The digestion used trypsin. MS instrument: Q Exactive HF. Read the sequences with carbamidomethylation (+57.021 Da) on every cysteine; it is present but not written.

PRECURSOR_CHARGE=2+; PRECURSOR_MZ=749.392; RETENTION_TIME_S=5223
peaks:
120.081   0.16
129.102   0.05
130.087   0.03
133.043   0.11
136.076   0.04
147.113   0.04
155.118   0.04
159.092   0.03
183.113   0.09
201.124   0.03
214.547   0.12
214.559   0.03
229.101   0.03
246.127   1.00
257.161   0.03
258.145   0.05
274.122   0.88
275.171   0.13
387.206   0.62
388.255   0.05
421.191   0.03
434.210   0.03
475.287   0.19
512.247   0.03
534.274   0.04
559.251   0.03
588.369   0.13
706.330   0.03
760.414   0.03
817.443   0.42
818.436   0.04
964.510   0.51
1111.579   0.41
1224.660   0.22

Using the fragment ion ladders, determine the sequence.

The 2+ precursor ion, m/z 749.392, has neutral mass 1496.769 Da.

y ladder from the C-terminus, baseline water + proton = 19.018:
y1 147.113: +128.095 = K
y2 275.171: +128.058 = Q
y3 388.255: +113.084 = L/I
y4 475.287: +87.032 = S
y5 588.369: +113.082 = L/I
y7 760.414: +172.045 = perhaps D + G (order unknown)
y8 817.443: +57.029 = G
y9 964.510: +147.067 = F
y10 1111.579: +147.069 = F
y11 1224.660: +113.081 = L/I
Remainder from the last y ion to MH+: 273.12 = perhaps C(+57.02) + L/I, or S + W (order unknown)

b ions read from the N-terminal end; the starting point is a proton (1.007):
b2 274.122: +273.115 = perhaps C(+57.02) + L/I, or S + W (order unknown)
b3 387.206: +113.084 = L/I
b4 534.274: +147.068 = F

Partial sequence: [gap 273.115]LFFG[gap 172.045]LSLQK. Mass does not tell L from I, so L stands for either.

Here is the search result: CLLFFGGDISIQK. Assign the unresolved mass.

C(cam)L accounts for the 273.115 gap (calc. 273.115).
GD accounts for the 172.045 gap (calc. 172.048).
Whole peptide: calculated 1496.770 Da, measured 1496.769.

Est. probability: 0.99
Peak identities:
imm F: 120.081
y1-H2O: 129.102
y1-NH3: 130.087
a1: 133.043
y1: 147.113
internal IS-H2O: 183.113
internal IS: 201.124
a2: 246.127
y2-H2O: 257.161
y2-NH3: 258.145
b2: 274.122
y2: 275.171
b3: 387.206
y3: 388.255
y4: 475.287
b4: 534.274
y5: 588.369
y7: 760.414
y8: 817.443
y9: 964.510
y10: 1111.579
y11: 1224.660